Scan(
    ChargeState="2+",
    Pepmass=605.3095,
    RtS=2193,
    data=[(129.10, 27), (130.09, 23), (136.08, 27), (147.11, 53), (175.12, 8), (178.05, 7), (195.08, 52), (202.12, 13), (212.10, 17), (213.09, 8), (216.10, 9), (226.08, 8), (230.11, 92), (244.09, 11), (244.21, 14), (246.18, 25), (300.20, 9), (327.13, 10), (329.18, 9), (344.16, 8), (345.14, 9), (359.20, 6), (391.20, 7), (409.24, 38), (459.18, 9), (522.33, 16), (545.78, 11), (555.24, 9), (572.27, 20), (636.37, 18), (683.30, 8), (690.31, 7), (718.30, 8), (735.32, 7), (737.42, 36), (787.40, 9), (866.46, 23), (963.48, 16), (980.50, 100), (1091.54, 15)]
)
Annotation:
147.11: y1
246.18: y2
409.24: y3
522.33: y4
636.37: y5
737.42: y6
866.46: y7
980.50: y8
230.11: b2
344.16: b3
129.10: y1-H2O
130.09: y1-NH3
963.48: y8-NH3
1091.54: y9-NH3
545.78: y9-H2O++
212.10: b2-H2O
213.09: b2-NH3
327.13: b3-NH3
202.12: a2
216.10: TN internal
226.08: NE-H2O internal
244.09: NE internal
329.18: TNL internal
345.14: NET internal
391.20: NLY internal
459.18: NETN internal
136.08: immonium Y
Shortlist:
1) TQNETNLYVK | 99%
Formula: C52H84N14O19
Calculated monoisotopic mass: 1208.6037 Da
Precursor error: +0.6 ppm
Explained intensity: 80%
Protein: Polyadenylate-binding protein, putative (EHI_198750, C4LWS1)
Position in protein: 103-112
Organism: Entamoeba histolytica

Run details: In terms of species, the sample is from Entamoeba histolytica HM-1:IMSS. The sample: strain: HM-1:IMSS; material: trophozoites; genotype: empty vector (pEhEx-HA mock); treatment: DSP crosslinking; medium: BIS medium; extract: anti-HA co-immunoprecipitation eluate. The peptides result from digestion with trypsin. Tandem mass spectra were obtained on Orbitrap Fusion Lumos.